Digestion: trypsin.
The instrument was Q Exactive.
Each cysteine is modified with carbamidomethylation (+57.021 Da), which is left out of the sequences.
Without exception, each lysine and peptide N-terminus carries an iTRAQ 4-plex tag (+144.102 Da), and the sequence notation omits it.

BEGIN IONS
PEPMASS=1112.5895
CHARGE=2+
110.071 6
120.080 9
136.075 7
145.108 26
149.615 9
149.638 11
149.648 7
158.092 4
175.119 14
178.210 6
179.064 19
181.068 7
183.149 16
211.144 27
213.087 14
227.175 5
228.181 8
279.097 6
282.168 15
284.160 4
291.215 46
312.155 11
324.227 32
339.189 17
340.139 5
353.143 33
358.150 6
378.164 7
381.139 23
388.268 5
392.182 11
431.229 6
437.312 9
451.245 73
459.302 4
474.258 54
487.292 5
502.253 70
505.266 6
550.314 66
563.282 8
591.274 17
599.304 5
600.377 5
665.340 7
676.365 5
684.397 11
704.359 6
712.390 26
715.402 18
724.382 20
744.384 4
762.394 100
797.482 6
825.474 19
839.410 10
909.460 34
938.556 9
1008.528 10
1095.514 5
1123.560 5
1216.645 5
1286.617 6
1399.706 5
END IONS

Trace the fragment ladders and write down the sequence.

Charge 2+ and m/z 1112.5895 put the neutral mass of the precursor at 2223.164 Da.

For the y series, read from the C-terminus and start from water plus a proton (19.018):
y1 291.215: +272.197 = K(+144.10)
y2 451.245: +160.030 = C(+57.02)
y3 550.314: +99.069 = V
y4 665.340: +115.026 = D
y5 762.394: +97.054 = P
y6 909.460: +147.066 = F
y7 1008.528: +99.068 = V
y8 1123.560: +115.032 = D
y9 1286.617: +163.057 = Y
y10 1399.706: +113.089 = L/I
Interval from the last y ion to the full peptide (MH+): 824.47 = a gap (residues unknown)

b ions: N-terminus first, starting mass one proton (1.007):
b1 282.168: +281.161 = H with the terminal +144.10
b2 339.189: +57.021 = G
b3 502.253: +163.064 = Y
b4 599.304: +97.051 = P
b5 712.390: +113.086 = L/I
b6 825.474: +113.084 = L/I
b7 938.556: +113.082 = L/I
b9 1216.645: +278.089 = tentatively D + Y, or F + M, or M + M(+15.99), order unknown

HGYPLILYDVFPDVCK is the matched peptide, and its calculated mass is 2223.164 Da. Note that the steps do not separate L from I.

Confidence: confident, 99%
Ion assignments: y5 (762.39), y2 (451.25), b3 (502.25), y3 (550.31), a3 (474.26), y1 (291.22), y6 (909.46), int(PLI) (324.23), int(PL) (211.14), b5 (712.39), tag ion (145.11), b6 (825.47), int(PLILYD) (715.40), b2 (339.19), int(PL-CO) (183.15), b1 (282.17), int(PD) (213.09), a5 (684.40), int(LYD) (392.18), int(PDV) (312.16), y7 (1008.53), int(PLIL) (437.31), imm(F) (120.08), b7 (938.56), imm(Y) (136.08), y4 (665.34), int(YDV) (378.16), imm(H) (110.07), int(YD) (279.10), int(ILYD) (505.27), int(GYPL) (431.23), y9 (1286.62), a6 (797.48), int(YPLI) (487.29), b9 (1216.65), int(LI) (227.18), y8 (1123.56), int(PLILY) (600.38), y10 (1399.71), b4 (599.30), y5-H2O (744.38)